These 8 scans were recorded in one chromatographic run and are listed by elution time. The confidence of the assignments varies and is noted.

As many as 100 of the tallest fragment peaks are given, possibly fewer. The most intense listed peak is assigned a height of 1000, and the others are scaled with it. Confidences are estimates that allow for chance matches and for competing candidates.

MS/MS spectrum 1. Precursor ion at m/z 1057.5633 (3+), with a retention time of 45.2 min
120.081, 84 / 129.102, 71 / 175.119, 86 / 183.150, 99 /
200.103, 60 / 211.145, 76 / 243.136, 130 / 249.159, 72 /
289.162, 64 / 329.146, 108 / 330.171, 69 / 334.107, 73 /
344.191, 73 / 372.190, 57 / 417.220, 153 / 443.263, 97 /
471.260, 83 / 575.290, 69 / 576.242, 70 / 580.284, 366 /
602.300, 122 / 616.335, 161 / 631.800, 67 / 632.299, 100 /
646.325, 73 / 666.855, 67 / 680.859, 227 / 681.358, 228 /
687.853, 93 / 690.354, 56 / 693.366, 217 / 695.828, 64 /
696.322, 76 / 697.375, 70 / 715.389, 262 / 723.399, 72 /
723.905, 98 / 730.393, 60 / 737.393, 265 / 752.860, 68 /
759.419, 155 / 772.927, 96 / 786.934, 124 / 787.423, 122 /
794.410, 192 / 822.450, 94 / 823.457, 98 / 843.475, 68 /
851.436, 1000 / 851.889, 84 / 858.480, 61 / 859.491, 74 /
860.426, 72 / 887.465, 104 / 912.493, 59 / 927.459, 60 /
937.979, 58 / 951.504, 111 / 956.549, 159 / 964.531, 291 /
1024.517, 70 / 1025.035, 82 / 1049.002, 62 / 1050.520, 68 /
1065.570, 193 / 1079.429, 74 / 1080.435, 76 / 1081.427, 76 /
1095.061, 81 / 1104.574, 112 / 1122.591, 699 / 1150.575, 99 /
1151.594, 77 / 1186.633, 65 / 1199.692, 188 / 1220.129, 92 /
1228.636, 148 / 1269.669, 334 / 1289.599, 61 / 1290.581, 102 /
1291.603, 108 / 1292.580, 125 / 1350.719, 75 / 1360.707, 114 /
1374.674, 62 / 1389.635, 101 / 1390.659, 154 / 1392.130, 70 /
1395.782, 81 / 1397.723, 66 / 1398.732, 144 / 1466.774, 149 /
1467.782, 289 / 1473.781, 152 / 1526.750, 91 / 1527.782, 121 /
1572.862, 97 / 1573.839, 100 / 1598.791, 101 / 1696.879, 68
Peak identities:
- 175.119: y1 +R
- 289.162: y2 +N
- 417.220: y3 +Q
- 580.284: y4 +Y
- 693.366: y5 +L
- 794.410: y6 +T
- 851.436: y7 +G
- 964.531: y8 +L
- 1065.570: y9 +T
- 1122.591: y10 +G
- 1269.669: y11 +F
- 1397.723: y12 +Q
- 1526.750: y13 +E
- 1696.879: y15 +VA
- 471.260: b6
- 602.300: b7 +M
- 715.389: b8 +L
- 1150.575: b12
- 1360.707: b14 +PL
- 680.859: b14^2
- 1473.781: b15 +I
- 737.393: b15^2
- 1572.862: b16 +V
- 786.934: b16^2
- 822.450: b17^2 +A
- 1024.517: b20^2 +EQF
- 1104.574: y10-H2O
- 690.354: y12-H2O^2
- 697.375: b8-H2O
- 1095.061: b22-NH3^2
- 1151.594: b23-NH3^2
- 129.102: a2
- 443.263: a6
- 183.150: LP-CO internal
- 211.145: LP internal
- 329.146: AEQ internal
- 120.081: Imm-F
- 681.358: b14^2 isotope
- 1398.732: y12 isotope
Candidate: VGSGGIMLPNHSPLIVAEQFGTLGTLYQNR selected as M+1 80%; VGSGGIMLPNHSPLIVAEQ(deam)FGTLGTLYQNR 10%
Deamidation and a 13C precursor both add about 1 Da.
Source protein: Luciferase-like monooxygenase (Celly_2105, F0REF1)

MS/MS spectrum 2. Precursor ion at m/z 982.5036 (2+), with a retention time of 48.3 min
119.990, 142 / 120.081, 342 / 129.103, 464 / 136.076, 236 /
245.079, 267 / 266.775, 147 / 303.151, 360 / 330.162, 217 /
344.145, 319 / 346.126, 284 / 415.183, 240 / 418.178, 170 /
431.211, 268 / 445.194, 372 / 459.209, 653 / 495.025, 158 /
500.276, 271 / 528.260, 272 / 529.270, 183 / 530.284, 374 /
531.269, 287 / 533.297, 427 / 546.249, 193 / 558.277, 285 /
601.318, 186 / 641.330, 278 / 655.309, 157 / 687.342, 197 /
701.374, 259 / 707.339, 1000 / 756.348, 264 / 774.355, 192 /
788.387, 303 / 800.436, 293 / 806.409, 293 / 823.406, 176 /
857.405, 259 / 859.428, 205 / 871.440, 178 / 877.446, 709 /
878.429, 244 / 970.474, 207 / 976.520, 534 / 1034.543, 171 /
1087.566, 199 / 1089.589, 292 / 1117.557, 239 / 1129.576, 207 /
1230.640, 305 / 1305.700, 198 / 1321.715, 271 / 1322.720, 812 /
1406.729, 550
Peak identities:
- 533.297: y5
- 707.339: y6 +C[+71.0371]
- 806.409: y7 +V
- 877.446: y8 +A
- 976.520: y9 +V
- 1089.589: y10 +L
- 1406.729: y13 +TDT
- 330.162: b3 +LTD
- 459.209: b4 +E
- 558.277: b5 +V
- 774.355: b7 +TD
- 1087.566: b10 +TLV
- 788.387: y7-H2O
- 859.428: y8-H2O
- 756.348: b7-H2O
- 857.405: b8-H2O
- 970.474: b9-H2O
- 431.211: a4
- 530.284: a5
- 245.079: DE internal
- 303.151: C[+71.0371]K internal
- 344.145: DEV internal
- 346.126: TDE internal
- 418.178: C[+71.0371]KD internal
- 445.194: TDEV internal
Candidate: LTDEVTDTLVAVC[+71.0371]KDLSA 90%
Source protein: ATP synthase subunit alpha (atpA, F0RHV5)

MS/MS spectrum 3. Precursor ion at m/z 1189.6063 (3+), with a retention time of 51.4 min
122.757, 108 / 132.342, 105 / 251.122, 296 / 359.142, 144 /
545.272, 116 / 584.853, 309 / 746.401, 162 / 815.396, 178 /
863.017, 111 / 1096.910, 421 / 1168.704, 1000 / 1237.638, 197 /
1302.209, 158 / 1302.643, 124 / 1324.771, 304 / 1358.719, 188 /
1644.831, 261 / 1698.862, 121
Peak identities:
- 746.401: y7
- 1168.704: y11
- 584.853: y11^2
- 1324.771: y13 +GV
- 863.017: y16^2 +LC[+71.0371]I
- 1237.638: y23^2
- 1358.719: y25^2 +LE
- 1644.831: y30^2
- 251.122: a2
Candidate: MFPC[+71.0371]STLLEGEYGLN[+0.9840]DLC[+71.0371]IGVPVILGKDGIEK 50%

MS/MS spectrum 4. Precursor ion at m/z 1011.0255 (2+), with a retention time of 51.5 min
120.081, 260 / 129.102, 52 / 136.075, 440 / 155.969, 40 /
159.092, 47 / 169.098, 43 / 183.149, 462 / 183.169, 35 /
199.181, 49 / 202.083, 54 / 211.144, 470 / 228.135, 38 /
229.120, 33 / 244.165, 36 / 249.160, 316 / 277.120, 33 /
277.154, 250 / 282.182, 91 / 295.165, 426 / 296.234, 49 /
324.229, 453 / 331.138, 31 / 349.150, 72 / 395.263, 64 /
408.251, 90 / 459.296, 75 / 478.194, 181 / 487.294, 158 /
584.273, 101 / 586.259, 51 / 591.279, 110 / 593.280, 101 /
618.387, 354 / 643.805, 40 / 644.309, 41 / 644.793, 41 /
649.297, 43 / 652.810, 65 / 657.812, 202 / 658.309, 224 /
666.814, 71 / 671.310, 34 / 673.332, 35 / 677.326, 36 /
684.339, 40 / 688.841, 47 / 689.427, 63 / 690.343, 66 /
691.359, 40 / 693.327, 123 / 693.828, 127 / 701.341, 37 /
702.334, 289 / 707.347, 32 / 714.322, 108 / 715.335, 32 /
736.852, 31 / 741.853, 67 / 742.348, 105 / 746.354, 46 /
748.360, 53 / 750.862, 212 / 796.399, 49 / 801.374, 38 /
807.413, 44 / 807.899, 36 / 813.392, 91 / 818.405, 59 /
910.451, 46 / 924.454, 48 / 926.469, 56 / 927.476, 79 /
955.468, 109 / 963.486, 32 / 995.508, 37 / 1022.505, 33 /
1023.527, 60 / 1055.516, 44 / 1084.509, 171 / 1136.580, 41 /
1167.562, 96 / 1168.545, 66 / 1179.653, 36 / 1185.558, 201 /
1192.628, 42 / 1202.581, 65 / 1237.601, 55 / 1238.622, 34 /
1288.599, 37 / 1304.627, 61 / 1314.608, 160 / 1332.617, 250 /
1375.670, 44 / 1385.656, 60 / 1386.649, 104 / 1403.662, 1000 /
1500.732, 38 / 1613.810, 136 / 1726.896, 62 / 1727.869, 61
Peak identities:
- 295.165: y2 +YL
- 408.251: y3 +L
- 618.387: y5 +PI
- 689.427: y6 +A
- 202.083: b2 +NS
- 349.150: b3 +F
- 478.194: b4 +E
- 591.279: b5 +I
- 690.343: b6 +V
- 818.405: b7 +Q
- 955.468: b8 +H
- 1084.509: b9 +E
- 1185.558: b10 +T
- 593.280: b10^2
- 1332.617: b11 +F
- 666.814: b11^2
- 1403.662: b12 +A
- 702.334: b12^2
- 1500.732: b13 +P
- 750.862: b13^2
- 1613.810: b14 +I
- 807.413: b14^2
- 1726.896: b15 +L
- 277.154: y2-H2O
- 331.138: b3-H2O
- 801.374: b7-NH3
- 1167.562: b10-H2O
- 1168.545: b10-NH3
- 584.273: b10-H2O^2
- 1314.608: b11-H2O
- 657.812: b11-H2O^2
- 658.309: b11-NH3^2
- 1385.656: b12-H2O
- 1386.649: b12-NH3
- 693.327: b12-H2O^2
- 693.828: b12-NH3^2
- 741.853: b13-H2O^2
- 742.348: b13-NH3^2
- 927.476: a8
- 1304.627: a11
- 1375.670: a12
- 169.098: AP internal
- 183.149: PI-CO internal
- 211.144: PI internal
- 228.135: VQ internal
- 277.120: FE internal
- 282.182: API internal
- 324.229: PIL internal
- 395.263: APIL internal
- 487.294: PILY internal
- 120.081: Imm-F
- 136.075: Imm-Y
Candidate: NSFEIVQHETFAPILYL 99%
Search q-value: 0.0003 | Source protein: aldehyde dehydrogenase (NAD(+)) (Celly_1128, F0RFK8) | Residues whose order the peaks leave open: N1-S2, Y16-L17

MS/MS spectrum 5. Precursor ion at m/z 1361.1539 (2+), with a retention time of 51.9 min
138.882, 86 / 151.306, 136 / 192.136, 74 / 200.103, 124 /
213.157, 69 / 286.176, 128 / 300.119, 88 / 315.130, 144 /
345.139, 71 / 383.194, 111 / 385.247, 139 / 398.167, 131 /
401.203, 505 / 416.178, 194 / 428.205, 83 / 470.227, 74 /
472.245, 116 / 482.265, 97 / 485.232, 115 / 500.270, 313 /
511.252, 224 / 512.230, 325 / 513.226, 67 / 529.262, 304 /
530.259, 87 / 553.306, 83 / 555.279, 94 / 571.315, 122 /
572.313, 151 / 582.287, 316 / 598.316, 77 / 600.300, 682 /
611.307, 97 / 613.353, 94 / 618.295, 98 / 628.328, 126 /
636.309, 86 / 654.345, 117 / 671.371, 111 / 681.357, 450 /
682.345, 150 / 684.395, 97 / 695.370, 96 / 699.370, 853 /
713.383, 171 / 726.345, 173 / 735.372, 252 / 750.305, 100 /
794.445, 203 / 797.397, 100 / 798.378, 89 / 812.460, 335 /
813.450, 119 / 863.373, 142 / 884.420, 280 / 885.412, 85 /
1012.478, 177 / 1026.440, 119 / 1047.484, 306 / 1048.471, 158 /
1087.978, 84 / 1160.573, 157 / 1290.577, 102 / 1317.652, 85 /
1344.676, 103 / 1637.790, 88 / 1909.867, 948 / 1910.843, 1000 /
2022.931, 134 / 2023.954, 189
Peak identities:
- 726.345: y6
- 797.397: y7 +A
- 884.420: y8 +S
- 1047.484: y9 +Y
- 1160.573: y10 +I
- 1909.867: y17
- 2022.931: y18 +I
- 200.103: b2 +AQ
- 315.130: b3 +D
- 416.178: b4 +T
- 529.262: b5 +L
- 600.300: b6 +A
- 699.370: b7 +V
- 812.460: b8 +I
- 398.167: b4-H2O
- 511.252: b5-H2O
- 512.230: b5-NH3
- 582.287: b6-H2O
- 681.357: b7-H2O
- 682.345: b7-NH3
- 794.445: b8-H2O
- 671.371: a7
- 286.176: TLA internal
- 300.119: PDS internal
- 345.139: QDT internal
- 385.247: TLAV internal
- 401.203: DTLA internal
Candidate: AQDTLAVIPDSSYAEIYSATIDFCK 90%
Source protein: Isocitrate dehydrogenase [NADP] (Celly_0015, F0RFA8)

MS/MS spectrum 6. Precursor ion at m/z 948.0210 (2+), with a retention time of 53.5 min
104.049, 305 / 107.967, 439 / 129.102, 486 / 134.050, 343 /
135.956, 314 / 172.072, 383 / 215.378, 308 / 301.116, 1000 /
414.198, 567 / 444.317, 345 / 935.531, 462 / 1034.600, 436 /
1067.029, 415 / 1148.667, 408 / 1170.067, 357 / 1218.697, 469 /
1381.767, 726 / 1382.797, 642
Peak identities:
- 935.531: y8
- 1034.600: y9 +V
- 1218.697: y11 +AI
- 1381.767: y12 +Y
- 172.072: b2 +NG
- 301.116: b3 +E
- 414.198: b4 +L
- 129.102: y1-H2O
Candidate: NGELVYAIVNGYLIDLK selected as M+1 90%
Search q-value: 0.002 | Source protein: Peptidase M14 carboxypeptidase A (Celly_2796, F0RB36) | Residues whose order the peaks leave open: N1-G2, A7-I8, N10-K17

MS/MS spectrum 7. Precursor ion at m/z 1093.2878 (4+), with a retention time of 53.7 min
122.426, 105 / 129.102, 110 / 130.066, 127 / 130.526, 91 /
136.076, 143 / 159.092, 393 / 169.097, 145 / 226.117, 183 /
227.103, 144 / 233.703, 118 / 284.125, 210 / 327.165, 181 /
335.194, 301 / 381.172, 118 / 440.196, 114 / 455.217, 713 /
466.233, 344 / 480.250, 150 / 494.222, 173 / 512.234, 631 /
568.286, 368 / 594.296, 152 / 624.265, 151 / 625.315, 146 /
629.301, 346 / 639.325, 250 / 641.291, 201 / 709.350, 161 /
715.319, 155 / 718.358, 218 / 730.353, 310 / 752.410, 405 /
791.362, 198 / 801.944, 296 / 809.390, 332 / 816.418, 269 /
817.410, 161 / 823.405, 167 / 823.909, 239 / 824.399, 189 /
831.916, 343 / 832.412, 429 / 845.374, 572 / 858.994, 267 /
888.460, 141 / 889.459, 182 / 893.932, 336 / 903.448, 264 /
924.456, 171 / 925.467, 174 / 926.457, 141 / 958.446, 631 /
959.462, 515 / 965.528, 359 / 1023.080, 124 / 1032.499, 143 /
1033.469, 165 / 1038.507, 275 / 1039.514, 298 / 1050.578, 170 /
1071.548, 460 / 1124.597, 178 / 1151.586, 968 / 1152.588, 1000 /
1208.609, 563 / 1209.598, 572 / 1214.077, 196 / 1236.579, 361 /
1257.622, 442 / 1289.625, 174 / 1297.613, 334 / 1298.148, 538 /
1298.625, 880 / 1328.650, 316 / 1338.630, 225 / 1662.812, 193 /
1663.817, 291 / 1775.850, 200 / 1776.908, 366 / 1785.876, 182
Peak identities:
- 335.194: y3 +STK
- 466.233: y4 +M
- 629.301: y5 +Y
- 730.353: y6 +T
- 845.374: y7 +D
- 958.446: y8 +L
- 1071.548: y9 +I
- 1257.622: y10 +W
- 1328.650: y11 +A
- 1785.876: y15
- 1297.613: y23^2
- 568.286: b4
- 639.325: b5 +A
- 752.410: b6 +L
- 924.456: b8 +GD
- 1038.507: b9 +N
- 1151.586: b10 +I
- 1208.609: b11 +G
- 1662.812: b15
- 831.916: b15^2
- 888.460: b16^2 +I
- 129.102: y1-H2O
- 159.092: y3-H2O^2
- 709.350: b13-NH3^2
- 823.405: b15-NH3^2
- 284.125: GPE internal
- 327.165: PQT internal
- 455.217: PELD internal
- 480.250: PAPDV internal
- 641.291: PDVNTN internal
- 136.076: Imm-Y
- 823.909: b15-NH3^2 isotope
- 832.412: b15^2 isotope
- 925.467: b8 isotope
- 1039.514: b9 isotope
- 1152.588: b10 isotope
- 1663.817: b15 isotope
Candidate: RFTYALGDNIGPELDIPAPDVNTNPQTMAWILDTYMSTK selected as M+1 85%; RFTYALGDNIGPELDIPAPDVNTN(deam)PQTMAWILDTYMSTK 5%
Deamidation and a 13C precursor both add about 1 Da.
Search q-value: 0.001 | Source protein: Glutamate dehydrogenase (Celly_1161, F0RFP1) | Residues whose order the peaks leave open: R1-Y4, G7-D8, P12-D15, P17-N24, P25-M28, S37-K39

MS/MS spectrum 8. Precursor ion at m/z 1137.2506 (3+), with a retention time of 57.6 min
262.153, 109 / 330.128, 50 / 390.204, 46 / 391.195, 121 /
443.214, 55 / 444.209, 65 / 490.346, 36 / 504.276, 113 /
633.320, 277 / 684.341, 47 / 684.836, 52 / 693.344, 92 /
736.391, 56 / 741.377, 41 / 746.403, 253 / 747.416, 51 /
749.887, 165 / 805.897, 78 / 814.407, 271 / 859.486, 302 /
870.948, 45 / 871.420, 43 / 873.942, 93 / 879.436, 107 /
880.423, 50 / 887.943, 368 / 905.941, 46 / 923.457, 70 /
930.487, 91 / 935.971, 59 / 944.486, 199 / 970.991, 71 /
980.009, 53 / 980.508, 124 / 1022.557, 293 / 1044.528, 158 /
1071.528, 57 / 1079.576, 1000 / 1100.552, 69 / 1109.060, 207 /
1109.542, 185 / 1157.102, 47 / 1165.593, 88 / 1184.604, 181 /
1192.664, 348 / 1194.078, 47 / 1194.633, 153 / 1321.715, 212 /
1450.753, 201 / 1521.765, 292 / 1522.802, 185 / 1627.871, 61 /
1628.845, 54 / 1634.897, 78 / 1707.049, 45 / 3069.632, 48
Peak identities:
- 262.153: y2 +SR
- 391.195: y3 +E
- 504.276: y4 +I
- 633.320: y5 +E
- 746.403: y6 +I
- 859.486: y7 +L
- 1022.557: y8 +Y
- 1079.576: y9 +G
- 1192.664: y10 +L
- 1321.715: y11 +E
- 1450.753: y12 +E
- 1521.765: y13 +A
- 1071.528: b8
- 1184.604: b9 +I
- 693.344: b11^2 +SN
- 749.887: b12^2 +L
- 814.407: b13^2 +E
- 887.943: b14^2 +F
- 944.486: b15^2 +I
- 980.009: b16^2 +A
- 1044.528: b17^2 +E
- 1109.060: b18^2 +E
- 1165.593: b19^2 +L
- 1194.078: b20^2 +G
- 684.341: b11-H2O^2
- 684.836: b11-NH3^2
- 741.377: b12-NH3^2
- 805.897: b13-NH3^2
- 879.436: b14-NH3^2
- 935.971: b15-NH3^2
- 970.991: b16-H2O^2
- 1100.552: b18-NH3^2
- 330.128: AEE internal
- 390.204: LEF internal
- 443.214: IAEE internal
- 444.209: SNLE internal
- 980.508: b16^2 isotope
Candidate: DKEELRNWISNLEFIAEELGYLIEIESR selected as M+1 99%
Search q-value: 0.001 | Source protein: Uncharacterized protein (Celly_1163, F0RG25) | Residues whose order the peaks leave open: D1-W8, S10-N11, S27-R28

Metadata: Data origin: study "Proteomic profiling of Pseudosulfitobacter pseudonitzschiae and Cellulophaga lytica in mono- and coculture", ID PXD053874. The study covers Cellulophaga lytica and Pseudosulfitobacter pseudonitzschiae. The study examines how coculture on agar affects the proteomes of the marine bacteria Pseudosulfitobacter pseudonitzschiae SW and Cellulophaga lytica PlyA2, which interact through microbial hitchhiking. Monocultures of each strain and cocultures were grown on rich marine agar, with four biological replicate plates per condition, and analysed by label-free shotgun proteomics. Recorded for this sample: material: cells from agar colonies; medium: RMAR agar (1.2% agar). Proteolysis: trypsin. Peptides were fragmented with HCD and the spectra were recorded on Orbitrap Exploris 480.